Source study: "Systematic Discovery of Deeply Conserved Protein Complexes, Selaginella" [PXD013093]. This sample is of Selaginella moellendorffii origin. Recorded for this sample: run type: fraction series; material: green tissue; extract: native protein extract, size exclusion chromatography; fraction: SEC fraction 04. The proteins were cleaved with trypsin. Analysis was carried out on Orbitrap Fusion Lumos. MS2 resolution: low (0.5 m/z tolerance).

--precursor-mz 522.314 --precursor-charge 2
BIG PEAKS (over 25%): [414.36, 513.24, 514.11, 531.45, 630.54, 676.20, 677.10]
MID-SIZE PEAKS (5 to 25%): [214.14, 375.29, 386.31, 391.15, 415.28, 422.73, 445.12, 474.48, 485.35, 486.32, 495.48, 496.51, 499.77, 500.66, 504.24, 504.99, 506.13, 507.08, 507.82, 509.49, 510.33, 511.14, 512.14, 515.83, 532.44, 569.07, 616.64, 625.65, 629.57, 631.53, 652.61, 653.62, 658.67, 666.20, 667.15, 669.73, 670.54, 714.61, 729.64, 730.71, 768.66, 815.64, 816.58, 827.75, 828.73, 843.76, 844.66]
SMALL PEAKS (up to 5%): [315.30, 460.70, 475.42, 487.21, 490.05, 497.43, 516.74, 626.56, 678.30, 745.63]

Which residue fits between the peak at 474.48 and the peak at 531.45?
The spacing comes out at 56.97. That corresponds to glycine (G), residue mass 57.02.

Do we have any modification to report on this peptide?
Negative.

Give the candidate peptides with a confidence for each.
LSNVVGVVTR
Est. probability: 99%

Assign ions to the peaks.
b3	315.30
y3	375.29
a4	386.31
b4	414.36
b4 isotope	415.28
y4	474.48
b5-H2O	495.48
y5	531.45
y5 isotope	532.44
y6	630.54
y6 isotope	631.53
y7	729.64
b8	768.66
y8	843.76
y8 isotope	844.66